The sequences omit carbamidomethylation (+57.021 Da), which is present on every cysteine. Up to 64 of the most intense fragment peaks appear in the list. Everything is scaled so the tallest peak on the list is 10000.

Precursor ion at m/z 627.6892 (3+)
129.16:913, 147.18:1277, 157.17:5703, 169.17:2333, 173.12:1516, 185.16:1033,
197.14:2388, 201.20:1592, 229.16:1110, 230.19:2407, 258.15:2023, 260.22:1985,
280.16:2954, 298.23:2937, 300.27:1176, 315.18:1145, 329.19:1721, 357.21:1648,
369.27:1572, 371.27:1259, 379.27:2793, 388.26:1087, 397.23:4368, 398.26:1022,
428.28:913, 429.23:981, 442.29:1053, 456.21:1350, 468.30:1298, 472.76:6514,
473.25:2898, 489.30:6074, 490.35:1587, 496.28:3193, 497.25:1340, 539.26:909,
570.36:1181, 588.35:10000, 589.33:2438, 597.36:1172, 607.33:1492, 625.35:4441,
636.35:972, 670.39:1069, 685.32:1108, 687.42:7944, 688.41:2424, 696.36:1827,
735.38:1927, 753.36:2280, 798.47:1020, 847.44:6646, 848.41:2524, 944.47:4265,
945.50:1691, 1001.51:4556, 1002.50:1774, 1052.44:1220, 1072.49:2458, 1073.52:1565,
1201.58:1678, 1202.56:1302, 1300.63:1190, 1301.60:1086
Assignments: 147.18 (y1 +K) | 260.22 (y2 +I) | 388.26 (y3 +Q) | 489.30 (y4 +T) | 588.35 (y5 +V) | 687.42 (y6 +V) | 847.44 (y7 +C) | 944.47 (y8 +P) | 472.76 (y8^2) | 1001.51 (y9 +G) | 1072.49 (y10 +A) | 1201.58 (y11 +E) | 1300.63 (y12 +V) | 185.16 (b2 +AI) | 570.36 (y5-H2O) | 670.39 (y6-NH3) | 157.17 (a2) | 490.35 (y4 13C) | 589.33 (y5 13C) | 688.41 (y6 13C) | 848.41 (y7 13C) | 945.50 (y8 13C) | 1002.50 (y9 13C) | 1073.52 (y10 13C) | 1202.56 (y11 13C) | 1301.60 (y12 13C)
Best match: AIPVTVVEAGPCVVTQIK (high)
Modified residues: only the fixed ones
Monoisotopic mass: 1880.0441 Da
Precursor mass error: +0.9 ppm
Share of listed intensity explained: 54%
Backbone bonds with an ion: 13 of 17
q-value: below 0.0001
Organism: Trichodesmium erythraeum
Observed mass: 1880.046 Da

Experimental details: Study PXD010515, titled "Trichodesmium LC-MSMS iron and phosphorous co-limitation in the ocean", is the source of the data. Sample organism: Trichodesmium erythraeum IMS101. Sample conditions: strain: IMS101. The digest was prepared with trypsin. MS instrument: Orbitrap Fusion. Fragment masses are of low resolution, good to about 0.5 m/z.